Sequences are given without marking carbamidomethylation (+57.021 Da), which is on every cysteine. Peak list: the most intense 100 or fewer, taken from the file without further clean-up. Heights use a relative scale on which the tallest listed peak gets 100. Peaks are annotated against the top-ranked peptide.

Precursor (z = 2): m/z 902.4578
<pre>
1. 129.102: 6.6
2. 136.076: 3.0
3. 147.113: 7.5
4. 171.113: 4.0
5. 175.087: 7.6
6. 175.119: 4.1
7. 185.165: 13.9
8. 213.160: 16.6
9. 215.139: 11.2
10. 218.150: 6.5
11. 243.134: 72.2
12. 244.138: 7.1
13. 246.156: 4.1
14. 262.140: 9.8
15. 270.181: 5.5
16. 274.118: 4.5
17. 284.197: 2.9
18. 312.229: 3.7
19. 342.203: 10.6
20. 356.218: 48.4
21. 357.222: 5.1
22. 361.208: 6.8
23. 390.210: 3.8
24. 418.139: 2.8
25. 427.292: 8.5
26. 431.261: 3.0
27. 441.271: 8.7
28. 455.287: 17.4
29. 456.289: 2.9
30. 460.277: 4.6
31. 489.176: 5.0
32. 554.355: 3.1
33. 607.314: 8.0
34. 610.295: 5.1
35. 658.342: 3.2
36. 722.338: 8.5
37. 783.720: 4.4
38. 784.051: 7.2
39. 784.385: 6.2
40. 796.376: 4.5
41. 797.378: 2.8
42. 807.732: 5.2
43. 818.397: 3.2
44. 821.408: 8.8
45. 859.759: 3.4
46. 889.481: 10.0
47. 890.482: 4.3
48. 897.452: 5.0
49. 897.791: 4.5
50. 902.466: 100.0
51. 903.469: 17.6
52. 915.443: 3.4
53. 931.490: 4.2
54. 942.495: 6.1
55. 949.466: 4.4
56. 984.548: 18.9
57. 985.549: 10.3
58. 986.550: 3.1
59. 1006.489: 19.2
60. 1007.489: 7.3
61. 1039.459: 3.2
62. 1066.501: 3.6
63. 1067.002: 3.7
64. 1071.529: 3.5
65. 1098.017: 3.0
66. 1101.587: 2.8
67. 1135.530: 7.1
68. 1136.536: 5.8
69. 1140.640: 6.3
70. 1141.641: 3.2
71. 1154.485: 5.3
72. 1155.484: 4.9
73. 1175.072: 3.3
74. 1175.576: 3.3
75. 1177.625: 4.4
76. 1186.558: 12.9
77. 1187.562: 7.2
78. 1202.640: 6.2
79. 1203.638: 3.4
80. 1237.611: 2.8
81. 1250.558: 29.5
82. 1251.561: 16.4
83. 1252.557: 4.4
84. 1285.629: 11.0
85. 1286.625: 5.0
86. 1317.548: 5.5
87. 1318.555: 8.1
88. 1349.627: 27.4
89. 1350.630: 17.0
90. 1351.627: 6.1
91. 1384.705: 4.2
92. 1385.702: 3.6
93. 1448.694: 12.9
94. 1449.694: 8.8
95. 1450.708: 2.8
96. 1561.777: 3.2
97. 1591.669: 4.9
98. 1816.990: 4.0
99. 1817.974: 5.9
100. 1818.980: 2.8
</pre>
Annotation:
147.113,y(1) +K
262.140,y(2) +D
361.208,y(3) +V
460.277,y(4) +V
607.314,y(5) +M[Oxidation]
722.338,y(6) +D
821.408,y(7) +V
949.466,y(8) +Q
1006.489,y(9) +G
1135.530,y(10) +E
1250.558,y(11) +D
1349.627,y(12) +V
1448.694,y(13) +V
1561.777,y(14) +I
243.134,b(2) +IE
356.218,b(3) +I
455.287,b(4) +V
554.355,b(5) +V
129.102,y(1)-18
658.342,y(6)-64
942.495,y(9)-64
1071.529,y(10)-64
1186.558,y(11)-64
1285.629,y(12)-64
1384.705,y(13)-64
215.139,a(2)
427.292,a(4)
185.165,int(IV-28)
213.160,int(IV)
312.229,int(IVV)
342.203,int(EIV)
441.271,int(EIVV)
244.138,b(2) isotope
357.222,b(3) isotope
456.289,b(4) isotope
1007.489,y(9) isotope
1136.536,y(10) isotope
1187.562,y(11)-64 isotope
1251.561,y(11) isotope
1252.557,y(11) 2nd isotope
1286.625,y(12)-64 isotope
1350.630,y(12) isotope
1351.627,y(12) 2nd isotope
1385.702,y(13)-64 isotope
1449.694,y(13) isotope
1450.708,y(13) 2nd isotope
Suggested sequence: IEIVVDEGQVDM[Oxidation]VVDK
Estimated confidence: 99%
Molecular formula: C77H130N18O29S; Error: +2.1 ppm; From protein: Nitrogen regulatory protein P-II (glnB, Q55247); Organism: Synechocystis sp.; Order not fixed by the main ion series: I1-E2

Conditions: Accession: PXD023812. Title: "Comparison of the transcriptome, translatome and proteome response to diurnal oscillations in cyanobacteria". The biological source of the sample is Synechocystis sp. PCC 6803 substr. GT-I. Sample details: strain: PCC 6803 substrain GT-I; material: cells; medium: BG-11; setting: turbidostat photobioreactor, artificial day-night light regime, 7% CO2. enzyme=trypsin. MS/MS on Q Exactive HF, fragmentation by HCD.